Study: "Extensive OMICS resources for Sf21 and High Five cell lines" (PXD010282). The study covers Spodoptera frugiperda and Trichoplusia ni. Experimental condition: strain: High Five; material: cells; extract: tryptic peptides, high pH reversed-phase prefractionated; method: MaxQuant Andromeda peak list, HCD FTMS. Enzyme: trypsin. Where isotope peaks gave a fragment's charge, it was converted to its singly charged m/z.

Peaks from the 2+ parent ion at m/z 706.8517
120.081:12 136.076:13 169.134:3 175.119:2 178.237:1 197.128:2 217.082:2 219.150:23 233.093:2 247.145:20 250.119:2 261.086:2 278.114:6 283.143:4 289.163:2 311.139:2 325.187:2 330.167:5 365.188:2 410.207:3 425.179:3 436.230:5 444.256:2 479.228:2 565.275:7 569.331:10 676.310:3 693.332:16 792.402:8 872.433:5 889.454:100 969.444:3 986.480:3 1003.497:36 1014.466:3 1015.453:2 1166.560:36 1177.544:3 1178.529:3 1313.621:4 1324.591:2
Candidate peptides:
#1 VFYNPVQEFNR, 99%
PTMs: none; Error: +0.3 ppm; Matched intensity: 87%; Backbone bonds with an ion: 10 of 10; Order not shown by the fragments: none
Marked peaks: 175.119 (y1) | 289.163 (y2) | 436.230 (y3) | 565.275 (y4) | 693.332 (y5) | 792.402 (y6) | 889.454 (y7) | 1003.497 (y8) | 1166.560 (y9) | 1313.621 (y10) | 247.145 (b2) | 410.207 (b3) | 676.310 (y5-NH3) | 872.433 (y7-NH3) | 219.150 (a2) | 169.134 (int(PV-CO)) | 197.128 (int(PV)) | 250.119 (int(YN-CO)) | 278.114 (int(YN)) | 283.143 (int(FY-CO)) | 311.139 (int(FY)) | 325.187 (int(PVQ)) | 120.081 (Imm-F) | 136.076 (Imm-Y)